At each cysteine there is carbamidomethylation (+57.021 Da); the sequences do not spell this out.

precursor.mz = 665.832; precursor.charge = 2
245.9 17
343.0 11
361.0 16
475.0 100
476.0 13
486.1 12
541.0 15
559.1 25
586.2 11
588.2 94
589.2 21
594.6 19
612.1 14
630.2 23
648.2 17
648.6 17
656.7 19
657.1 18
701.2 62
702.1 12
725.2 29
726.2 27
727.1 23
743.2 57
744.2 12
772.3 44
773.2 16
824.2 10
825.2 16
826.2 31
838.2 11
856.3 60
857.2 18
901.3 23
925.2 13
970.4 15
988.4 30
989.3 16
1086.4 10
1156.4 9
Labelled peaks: 475.0 y4, 588.2 y5, 701.2 y6, 856.3 b9, 743.2 b8, 772.3 y7, 988.4 y9, 725.2 b8-H2O, 559.1 b6, 630.2 b7, 901.3 y8, 589.2 y5 isotope, 656.7 p-H2O++, 594.6 y11++, 857.2 b9 isotope, 245.9 y2, 361.0 y3, 989.3 y9 isotope, 773.2 y7 isotope, 541.0 b6-H2O, 970.4 b10, 612.1 b7-H2O, 476.0 y4 isotope, 702.1 y6 isotope, 744.2 b8 isotope, 838.2 b9-H2O, 343.0 b4, 1156.4 b12
Proposed peptide: AAAESEALLNDAR (99%)
Modifications: none; Calculated mass: 1329.6525 Da; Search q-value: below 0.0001; Residues whose order the peaks leave open: A3-E4

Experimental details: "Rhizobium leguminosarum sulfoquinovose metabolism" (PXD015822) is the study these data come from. The material is from Rhizobium cf. leguminosarum. The study examines how Rhizobium leguminosarum metabolises sulfoquinovose by comparing whole-cell proteomes of cultures grown with and without sulfoquinovose. Five biological replicates per growth condition were analysed by label-free quantification. Experimental condition: material: whole cell lysate; treatment: sulfoquinovose. Proteolysis: trypsin. Which instrument and fragmentation? LTQ Orbitrap Elite and CID. Expect fragment mass errors of up to 0.5 m/z.